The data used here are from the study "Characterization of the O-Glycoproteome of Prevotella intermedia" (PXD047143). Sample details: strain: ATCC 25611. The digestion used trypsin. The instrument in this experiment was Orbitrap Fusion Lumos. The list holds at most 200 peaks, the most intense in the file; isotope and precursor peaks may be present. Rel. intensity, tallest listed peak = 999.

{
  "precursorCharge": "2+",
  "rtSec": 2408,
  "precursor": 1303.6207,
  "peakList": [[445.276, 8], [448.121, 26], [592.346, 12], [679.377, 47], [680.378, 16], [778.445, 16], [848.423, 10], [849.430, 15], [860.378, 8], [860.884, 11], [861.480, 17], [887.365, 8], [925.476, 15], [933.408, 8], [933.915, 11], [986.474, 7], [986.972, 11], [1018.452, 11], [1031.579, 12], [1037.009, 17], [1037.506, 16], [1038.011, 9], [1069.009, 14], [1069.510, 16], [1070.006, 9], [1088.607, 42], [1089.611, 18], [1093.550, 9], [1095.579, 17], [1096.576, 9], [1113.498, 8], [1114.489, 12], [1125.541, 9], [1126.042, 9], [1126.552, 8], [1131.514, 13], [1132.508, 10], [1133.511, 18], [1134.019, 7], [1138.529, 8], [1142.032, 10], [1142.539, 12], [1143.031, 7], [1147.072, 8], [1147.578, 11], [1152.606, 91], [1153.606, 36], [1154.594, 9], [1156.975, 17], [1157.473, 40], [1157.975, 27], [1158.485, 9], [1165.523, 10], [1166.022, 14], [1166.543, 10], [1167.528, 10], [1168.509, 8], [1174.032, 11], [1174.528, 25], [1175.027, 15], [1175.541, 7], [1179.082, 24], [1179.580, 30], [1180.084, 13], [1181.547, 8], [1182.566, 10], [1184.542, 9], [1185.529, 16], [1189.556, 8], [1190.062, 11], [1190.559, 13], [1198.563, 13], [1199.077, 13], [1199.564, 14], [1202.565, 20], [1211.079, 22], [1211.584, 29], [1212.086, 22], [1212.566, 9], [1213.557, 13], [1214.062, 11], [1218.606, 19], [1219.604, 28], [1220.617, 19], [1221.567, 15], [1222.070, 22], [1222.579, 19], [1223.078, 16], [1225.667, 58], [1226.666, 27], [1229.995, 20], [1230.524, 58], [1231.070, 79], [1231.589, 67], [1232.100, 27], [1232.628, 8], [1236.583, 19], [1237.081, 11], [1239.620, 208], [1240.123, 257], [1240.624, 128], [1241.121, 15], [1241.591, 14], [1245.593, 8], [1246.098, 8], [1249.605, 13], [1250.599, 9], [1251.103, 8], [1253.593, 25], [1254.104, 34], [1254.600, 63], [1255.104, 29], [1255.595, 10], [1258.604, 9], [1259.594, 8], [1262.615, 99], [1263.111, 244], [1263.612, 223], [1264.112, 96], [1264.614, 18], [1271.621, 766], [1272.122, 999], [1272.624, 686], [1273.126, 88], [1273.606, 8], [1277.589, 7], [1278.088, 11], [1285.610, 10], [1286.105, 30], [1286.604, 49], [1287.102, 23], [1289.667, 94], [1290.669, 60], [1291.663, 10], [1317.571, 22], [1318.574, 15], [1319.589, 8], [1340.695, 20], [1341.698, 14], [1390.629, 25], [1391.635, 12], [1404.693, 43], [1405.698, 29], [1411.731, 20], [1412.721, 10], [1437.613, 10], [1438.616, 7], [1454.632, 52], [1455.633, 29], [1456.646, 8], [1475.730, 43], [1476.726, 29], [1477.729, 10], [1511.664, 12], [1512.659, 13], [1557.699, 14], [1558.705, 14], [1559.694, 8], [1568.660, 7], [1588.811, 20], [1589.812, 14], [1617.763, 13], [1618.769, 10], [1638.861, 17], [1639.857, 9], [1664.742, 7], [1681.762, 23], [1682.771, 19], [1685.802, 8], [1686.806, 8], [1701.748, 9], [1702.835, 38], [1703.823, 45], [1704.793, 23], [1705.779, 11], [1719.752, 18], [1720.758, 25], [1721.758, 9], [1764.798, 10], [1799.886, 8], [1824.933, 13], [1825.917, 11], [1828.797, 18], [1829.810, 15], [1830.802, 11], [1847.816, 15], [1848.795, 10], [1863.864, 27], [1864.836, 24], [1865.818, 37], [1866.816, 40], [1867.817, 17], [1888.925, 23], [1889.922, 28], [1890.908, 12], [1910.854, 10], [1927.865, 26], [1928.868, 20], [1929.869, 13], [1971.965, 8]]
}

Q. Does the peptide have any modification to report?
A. Yes. Mods: oxidation on M7 and oxidation on M18.

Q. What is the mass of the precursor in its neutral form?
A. 2605.227 Da, calculated as (m/z − 1.00728) × 2.

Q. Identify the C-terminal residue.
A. Lysine, i.e. K.

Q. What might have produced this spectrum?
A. ANGNLTM[Oxidation]GENLADHGGLM[Oxidation]VSFNALK [99%]

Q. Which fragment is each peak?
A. y4 = 445.276; y5 = 592.346; y6 = 679.377; y6 isotope = 680.378; y7 = 778.445; y8-CH4SO = 861.480; b9-NH3 = 887.365; y8 = 925.476; y20-CH4SO++ = 1037.009; y20-CH4SO++ isotope = 1037.506; y20-CH4SO++ 2nd isotope = 1038.011; y20++ = 1069.009; y20++ isotope = 1069.510; y20++ 2nd isotope = 1070.006; y11-CH4SO = 1088.607; y11-CH4SO isotope = 1089.611; y21-CH4SO++ = 1093.550; y10 = 1095.579; y10 isotope = 1096.576; b11-H2O = 1113.498; b11-NH3 = 1114.489; y21++ = 1125.541; y21++ isotope = 1126.042; y21++ 2nd isotope = 1126.552; b11 = 1131.514; b11 isotope = 1132.508; y11 = 1152.606; y11 isotope = 1153.606; b23-NH3++ = 1165.523; b23-NH3++ isotope = 1166.022; b23++ = 1174.032; b23++ isotope = 1174.528; b23++ 2nd isotope = 1175.027; y23-CH4SO++ = 1179.082; y23-CH4SO++ isotope = 1179.580; y23-CH4SO++ 2nd isotope = 1180.084; y22++ = 1182.566; b12-H2O = 1184.542; b12-NH3 = 1185.529; y23++ = 1211.079; y23++ isotope = 1211.584; y23++ 2nd isotope = 1212.086; b24-H2O++ = 1221.567; b24-H2O++ isotope = 1222.070; b24-H2O++ 2nd isotope = 1222.579; b24-H2O++ 3rd isotope = 1223.078; y12-CH4SO = 1225.667; y12-CH4SO isotope = 1226.666; parent-CH4SO++ = 1271.621; parent-CH4SO++ isotope = 1272.122; parent-CH4SO++ 2nd isotope = 1272.624; parent-CH4SO++ 3rd isotope = 1273.126; y12 = 1289.667; y12 isotope = 1290.669; y12 2nd isotope = 1291.663; b13 = 1317.571; b13 isotope = 1318.574; b13 2nd isotope = 1319.589; y13-CH4SO = 1340.695; y13-CH4SO isotope = 1341.698; b14-CH4SO = 1390.629; b14-CH4SO isotope = 1391.635; y13 = 1404.693; y13 isotope = 1405.698; y14-CH4SO = 1411.731; b14-NH3 = 1437.613; b14-NH3 isotope = 1438.616; b14 = 1454.632; b14 isotope = 1455.633; b14 2nd isotope = 1456.646; y14 = 1475.730; y14 isotope = 1476.726; y14 2nd isotope = 1477.729; b15 = 1511.664; b15 isotope = 1512.659; b16 = 1568.660; y15 = 1588.811; y15 isotope = 1589.812; b17-CH4SO = 1617.763; b17-CH4SO isotope = 1618.769; y16-CH4SO = 1638.861; y16-CH4SO isotope = 1639.857; b17-NH3 = 1664.742; b17 = 1681.762; b17 isotope = 1682.771; b18-CH4SO = 1764.798; y18-CH4SO = 1824.933; b18 = 1828.797; b18 isotope = 1829.810; b18 2nd isotope = 1830.802; b19-CH4SO = 1863.864; y18 = 1888.925; y18 isotope = 1889.922; b19-NH3 = 1910.854; b19 = 1927.865; b19 isotope = 1928.868; b19 2nd isotope = 1929.869; y19-CH4SO = 1971.965